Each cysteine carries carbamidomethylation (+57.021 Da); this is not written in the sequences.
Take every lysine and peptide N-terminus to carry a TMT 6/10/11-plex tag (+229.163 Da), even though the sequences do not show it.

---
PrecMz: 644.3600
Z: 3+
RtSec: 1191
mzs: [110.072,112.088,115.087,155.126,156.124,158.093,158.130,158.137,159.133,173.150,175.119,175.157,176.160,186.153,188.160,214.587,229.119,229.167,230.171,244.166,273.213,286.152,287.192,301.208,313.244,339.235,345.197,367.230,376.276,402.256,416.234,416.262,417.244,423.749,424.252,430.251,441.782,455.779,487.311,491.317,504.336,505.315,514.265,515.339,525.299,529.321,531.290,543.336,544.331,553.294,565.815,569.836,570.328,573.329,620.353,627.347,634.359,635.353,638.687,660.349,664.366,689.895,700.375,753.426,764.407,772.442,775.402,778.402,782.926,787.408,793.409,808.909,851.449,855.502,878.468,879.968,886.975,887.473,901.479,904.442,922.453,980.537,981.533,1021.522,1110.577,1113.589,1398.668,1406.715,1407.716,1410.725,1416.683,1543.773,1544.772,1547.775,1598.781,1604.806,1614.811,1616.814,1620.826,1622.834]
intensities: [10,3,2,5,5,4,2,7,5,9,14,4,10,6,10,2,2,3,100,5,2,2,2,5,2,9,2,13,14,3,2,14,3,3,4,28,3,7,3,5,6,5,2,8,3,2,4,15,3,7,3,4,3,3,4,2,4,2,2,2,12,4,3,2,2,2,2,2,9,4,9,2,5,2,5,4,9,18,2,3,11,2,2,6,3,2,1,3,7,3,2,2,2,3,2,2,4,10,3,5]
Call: HGEKVEECQK, secure
Modified residues: only the fixed ones | Theoretical neutral mass: 1930.0551 Da | Error: +1.6 ppm | Matched intensity: 42% | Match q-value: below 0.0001 | Measured neutral mass: 1930.058 Da
Fragment ions:
- whole tag, 230.171
- y1, 376.276
- b1, 367.230
- y3, 664.366
- y5, 922.453
- Imm-H, 110.072
- y9^2, 782.926
- y4, 793.409
- a1, 339.235
- b3, 553.294
- b4^2, 455.779
- y6, 1021.522
- y2, 504.336
- b5^2, 505.315
- y7^2, 689.895
- b7^2, 634.359
- b6^2, 569.836
- b2, 424.252
- y5-18, 904.442
- a3, 525.299
- y2-17, 487.311
- GEK internal, 544.331
- y4-18, 775.402
- prec-17^3, 638.687
- b9^2, 778.402

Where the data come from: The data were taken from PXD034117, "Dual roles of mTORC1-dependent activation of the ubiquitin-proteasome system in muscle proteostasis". Sample: Mus musculus. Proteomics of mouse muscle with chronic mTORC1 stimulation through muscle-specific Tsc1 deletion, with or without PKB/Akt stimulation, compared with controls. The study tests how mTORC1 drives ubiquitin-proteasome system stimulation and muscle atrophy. Sample details: material: skeletal muscle. Protease: trypsin. MS used: Q Exactive HF.